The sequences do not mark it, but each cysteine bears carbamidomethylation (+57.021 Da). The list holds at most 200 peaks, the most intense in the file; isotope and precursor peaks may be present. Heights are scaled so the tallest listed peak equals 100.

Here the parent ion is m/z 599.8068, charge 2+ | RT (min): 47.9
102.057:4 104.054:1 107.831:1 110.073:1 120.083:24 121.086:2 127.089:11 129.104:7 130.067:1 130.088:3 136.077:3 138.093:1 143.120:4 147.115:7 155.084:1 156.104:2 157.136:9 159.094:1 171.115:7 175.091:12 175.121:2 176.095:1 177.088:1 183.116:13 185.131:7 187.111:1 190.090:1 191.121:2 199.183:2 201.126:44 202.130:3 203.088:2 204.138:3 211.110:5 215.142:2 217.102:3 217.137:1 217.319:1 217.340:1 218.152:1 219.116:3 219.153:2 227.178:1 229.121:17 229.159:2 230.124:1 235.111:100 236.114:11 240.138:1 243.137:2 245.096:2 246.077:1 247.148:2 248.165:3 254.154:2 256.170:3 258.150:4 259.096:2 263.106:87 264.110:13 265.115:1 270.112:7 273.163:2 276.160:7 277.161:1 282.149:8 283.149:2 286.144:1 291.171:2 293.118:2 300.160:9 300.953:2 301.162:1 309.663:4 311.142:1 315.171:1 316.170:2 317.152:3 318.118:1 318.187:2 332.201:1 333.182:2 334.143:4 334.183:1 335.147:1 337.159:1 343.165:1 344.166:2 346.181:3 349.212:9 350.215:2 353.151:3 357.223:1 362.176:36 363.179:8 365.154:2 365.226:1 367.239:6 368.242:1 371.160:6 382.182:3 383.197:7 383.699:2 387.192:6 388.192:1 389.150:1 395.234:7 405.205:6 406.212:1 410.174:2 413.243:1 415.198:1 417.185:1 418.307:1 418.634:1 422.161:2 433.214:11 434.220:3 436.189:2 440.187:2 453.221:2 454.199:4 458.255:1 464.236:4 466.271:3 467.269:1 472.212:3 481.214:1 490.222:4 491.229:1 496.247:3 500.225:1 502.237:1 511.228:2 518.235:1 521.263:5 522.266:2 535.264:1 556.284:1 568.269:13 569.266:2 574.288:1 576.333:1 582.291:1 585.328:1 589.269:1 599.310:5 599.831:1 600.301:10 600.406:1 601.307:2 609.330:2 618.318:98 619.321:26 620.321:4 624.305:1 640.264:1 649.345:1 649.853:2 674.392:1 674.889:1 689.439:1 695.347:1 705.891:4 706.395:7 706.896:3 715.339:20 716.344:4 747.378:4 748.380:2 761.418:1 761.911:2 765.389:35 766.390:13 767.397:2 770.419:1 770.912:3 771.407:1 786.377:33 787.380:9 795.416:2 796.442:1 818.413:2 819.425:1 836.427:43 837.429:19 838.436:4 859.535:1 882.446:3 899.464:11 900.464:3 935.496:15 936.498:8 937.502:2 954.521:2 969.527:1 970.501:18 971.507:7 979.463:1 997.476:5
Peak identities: 102.057 is a1; 120.083 is imm(F); 121.086 is imm(F) isotope; 129.104 is y1-H2O; 130.088 is y1-NH3; 136.077 is imm(Y); 147.115 is y1; 201.126 is a2; 202.130 is a2 isotope; 211.110 is b2-H2O; 229.121 is b2; 230.124 is b2 isotope; 256.170 is ALA internal; 258.150 is y2-H2O; 276.160 is y2; 277.161 is y2 isotope; 282.149 is b3-H2O; 300.160 is b3; 301.162 is b3 isotope; 332.201 is LAF internal; 382.182 is AFY internal; 387.192 is y3-H2O; 388.192 is y3-H2O isotope; 395.234 is b4-H2O; 405.205 is y3; 406.212 is y3 isotope; 413.243 is b4; 422.161 is YEE internal; 440.187 is FYE internal; 466.271 is b5-H2O; 511.228 is AFYE internal; 568.269 is y4; 715.339 is y5; 716.344 is y5 isotope; 786.377 is y6; 787.380 is y6 isotope; 899.464 is y7; 900.464 is y7 isotope; 970.501 is y8; 971.507 is y8 isotope
Shortlist:
  EVALAFYEEK 0.90
Modifications: none
Share of listed intensity explained: 26%
Bonds covered: 8 of 9
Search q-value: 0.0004
Taxon: Brochothrix thermosphacta
Precursor neutral mass: 1197.599 Da
Order not shown by the fragments: E1-V2
Probable co-eluting peptide: DFVAFPGDTTK/2 at m/z 599.30, with 248.165 is y2; 263.106 is b2; 349.212 is y3; 362.176 is b3; 433.214 is b4; 521.263 is y5; 618.318 is y6; 765.389 is y7; 836.427 is y8; 935.496 is y9

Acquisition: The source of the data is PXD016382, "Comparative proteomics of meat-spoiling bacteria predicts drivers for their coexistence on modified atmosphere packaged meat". Experimental condition: material: bacterial cells; medium: meat simulation medium; time: exponential growth phase. Digest: trypsin. Data were collected with HCD fragmentation on Q Exactive HF-X.